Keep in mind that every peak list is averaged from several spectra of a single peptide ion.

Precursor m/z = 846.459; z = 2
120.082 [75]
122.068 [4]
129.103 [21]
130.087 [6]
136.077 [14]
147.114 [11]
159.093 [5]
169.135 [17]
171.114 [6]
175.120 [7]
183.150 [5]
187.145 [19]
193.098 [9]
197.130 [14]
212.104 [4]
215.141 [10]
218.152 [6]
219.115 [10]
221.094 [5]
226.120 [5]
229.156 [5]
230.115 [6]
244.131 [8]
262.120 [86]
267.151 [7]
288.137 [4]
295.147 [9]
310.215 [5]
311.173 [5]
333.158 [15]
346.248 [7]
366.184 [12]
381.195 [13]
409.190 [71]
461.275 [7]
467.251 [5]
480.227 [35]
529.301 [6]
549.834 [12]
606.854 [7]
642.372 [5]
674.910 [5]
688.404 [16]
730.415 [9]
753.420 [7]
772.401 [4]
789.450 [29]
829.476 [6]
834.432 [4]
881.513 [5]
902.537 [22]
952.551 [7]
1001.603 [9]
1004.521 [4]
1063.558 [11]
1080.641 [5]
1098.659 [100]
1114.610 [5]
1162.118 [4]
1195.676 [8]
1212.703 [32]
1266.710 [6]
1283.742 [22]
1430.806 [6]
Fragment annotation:
120.082	imm. F
129.103	y1-H2O
130.087	y1-NH3
147.114	y1
169.135	PV-CO internal
171.114	AV internal
187.145	LT-CO internal
197.130	PV internal
212.104	NP internal
215.141	LT internal
218.152	y2
219.115	FA internal
230.115	TGA internal
244.131	DK internal
262.120	b2
267.151	FF-CO internal
295.147	FF internal
310.215	PVL internal
311.173	NPV internal
333.158	FAN internal
346.248	y3
366.184	FFA internal
381.195	a3
409.190	b3
461.275	y4
480.227	b4
549.834	y11 2+
606.854	y12 2+
642.372	y13 2+
688.404	y7
789.450	y8
902.537	y9
1001.603	y10
1004.521	b9
1080.641	y11-H2O
1098.659	y11
1195.676	y12-NH3
1212.703	y12
1266.710	y13-NH3
1283.742	y13
1430.806	y14
Candidate: [+43.0058]-AFFANPVLTGAVDKAK
Probability correct: 99%
Theoretical neutral mass: 1690.9043 Da
Explained intensity: 84%
Bonds covered: 12 of 15
Source protein: 2,3-bisphosphoglycerate-independent phosphoglycerate mutase (gpmI, P37689)
Position in protein: 92-107
Organism: Escherichia coli
Residues the ladder does not order: A1-F2, G10-V12

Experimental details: Taxon: Escherichia coli. Fragmentation by HCD.